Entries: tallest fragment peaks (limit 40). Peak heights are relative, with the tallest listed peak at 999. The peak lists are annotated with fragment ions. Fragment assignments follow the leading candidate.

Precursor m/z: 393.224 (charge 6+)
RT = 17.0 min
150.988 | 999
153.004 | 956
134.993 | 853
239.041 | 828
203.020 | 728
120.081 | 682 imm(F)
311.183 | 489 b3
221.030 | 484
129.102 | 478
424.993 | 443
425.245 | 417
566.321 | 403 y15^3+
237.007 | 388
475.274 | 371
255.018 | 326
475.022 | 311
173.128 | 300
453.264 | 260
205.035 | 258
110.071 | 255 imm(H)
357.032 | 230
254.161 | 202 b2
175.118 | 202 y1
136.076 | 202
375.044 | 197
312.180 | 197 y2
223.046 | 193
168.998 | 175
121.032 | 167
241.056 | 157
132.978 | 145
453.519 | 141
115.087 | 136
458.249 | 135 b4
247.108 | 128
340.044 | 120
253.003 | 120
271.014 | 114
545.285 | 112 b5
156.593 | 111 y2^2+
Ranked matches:
1. RPGFSIADKKRRTGCIGAKHR (prob. 0.90)
Modifications: none
Elemental formula: C100H172N38O26S
Explained intensity: 21%
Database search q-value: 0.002
Protein: Large ribosomal subunit protein uL5 (RPL11, P62913)
Position in protein: 136-156
Organism: Homo sapiens

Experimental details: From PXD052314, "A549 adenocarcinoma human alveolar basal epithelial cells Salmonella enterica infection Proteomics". The study's record names Escherichia coli and Homo sapiens. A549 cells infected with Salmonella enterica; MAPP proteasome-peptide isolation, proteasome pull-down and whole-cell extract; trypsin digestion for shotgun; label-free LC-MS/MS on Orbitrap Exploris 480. Recorded for this sample: strain: A549; material: cells. No protease was added before measurement. Instrument and fragmentation method: Orbitrap Exploris 480, HCD.